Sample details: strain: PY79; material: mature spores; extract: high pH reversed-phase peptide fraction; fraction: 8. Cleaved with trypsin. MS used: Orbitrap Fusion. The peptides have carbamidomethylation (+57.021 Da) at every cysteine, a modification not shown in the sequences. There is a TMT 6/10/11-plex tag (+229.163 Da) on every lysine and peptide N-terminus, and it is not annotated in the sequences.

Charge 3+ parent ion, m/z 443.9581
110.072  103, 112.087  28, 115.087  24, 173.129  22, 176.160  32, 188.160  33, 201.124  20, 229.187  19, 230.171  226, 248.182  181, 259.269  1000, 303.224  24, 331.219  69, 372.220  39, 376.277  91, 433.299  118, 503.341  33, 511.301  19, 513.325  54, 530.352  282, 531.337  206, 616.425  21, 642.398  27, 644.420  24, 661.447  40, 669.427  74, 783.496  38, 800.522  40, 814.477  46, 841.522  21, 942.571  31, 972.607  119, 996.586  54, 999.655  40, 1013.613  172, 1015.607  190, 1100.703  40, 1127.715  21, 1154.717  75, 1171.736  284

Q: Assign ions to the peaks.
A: 376.277 -> y1 +K, 433.299 -> y2 +G, 530.352 -> y3 +P, 999.655 -> y7, 331.219 -> b1 +T, 531.337 -> b3 +LS, 644.420 -> b4 +I, 800.522 -> b5 +R, 669.427 -> y4-NH3, 513.325 -> b3-H2O, 783.496 -> b5-NH3, 303.224 -> a1, 503.341 -> a3, 616.425 -> a4, 112.087 -> imm R-NH3, 230.171 -> intact tag

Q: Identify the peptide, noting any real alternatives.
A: {"TLSIRPGK": "99%"}

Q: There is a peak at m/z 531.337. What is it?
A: m/z 531.337: b3, the first 3 residues (TLS), charge 1+.